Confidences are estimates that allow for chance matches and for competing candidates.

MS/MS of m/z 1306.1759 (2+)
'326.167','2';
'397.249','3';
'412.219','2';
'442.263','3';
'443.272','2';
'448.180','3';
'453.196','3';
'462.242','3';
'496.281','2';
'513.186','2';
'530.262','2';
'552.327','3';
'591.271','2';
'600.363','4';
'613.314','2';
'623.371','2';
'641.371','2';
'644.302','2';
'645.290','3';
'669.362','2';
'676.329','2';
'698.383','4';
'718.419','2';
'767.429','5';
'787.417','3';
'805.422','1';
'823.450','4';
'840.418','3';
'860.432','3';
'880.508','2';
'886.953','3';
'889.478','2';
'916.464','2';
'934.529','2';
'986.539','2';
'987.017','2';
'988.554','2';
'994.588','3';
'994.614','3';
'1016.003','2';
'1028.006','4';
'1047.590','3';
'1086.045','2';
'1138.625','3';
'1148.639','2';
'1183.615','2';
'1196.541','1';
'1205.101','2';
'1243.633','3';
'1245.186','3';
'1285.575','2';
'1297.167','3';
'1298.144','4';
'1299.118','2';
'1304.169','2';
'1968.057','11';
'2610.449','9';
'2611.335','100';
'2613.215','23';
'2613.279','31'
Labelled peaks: 600.363 = y6, 986.539 = y10, 1243.633 = y12, 442.263 = b5, 767.429 = b8, 880.508 = b9, 698.383 = y7-NH3, 613.314 = y12-H2O^2, 1028.006 = y19-H2O^2, 1205.101 = y23-H2O^2, 1297.167 = precursor-H2O^2
Sequence: AIAVSPEVILMDEPC(+57.02)SALDPIATAK
Reliability: fairly confident, 90%
Modified residues: carbamidomethylation on C15
Intensity explained: 11%
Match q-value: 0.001
From protein: Phosphate import ATP-binding protein PstB (pstB, B8GYG4)
Order not shown by the fragments: A1-S5, P6-V8, L10-E13, P14-C15, S16-D19, P20-K25

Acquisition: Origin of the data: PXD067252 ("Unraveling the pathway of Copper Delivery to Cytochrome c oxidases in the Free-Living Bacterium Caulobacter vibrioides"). Sample origin: Caulobacter vibrioides NA1000. Recorded for this sample: strain: NA1000; material: whole cells. Cleaved with trypsin. The measurements were made on timsTOF Pro.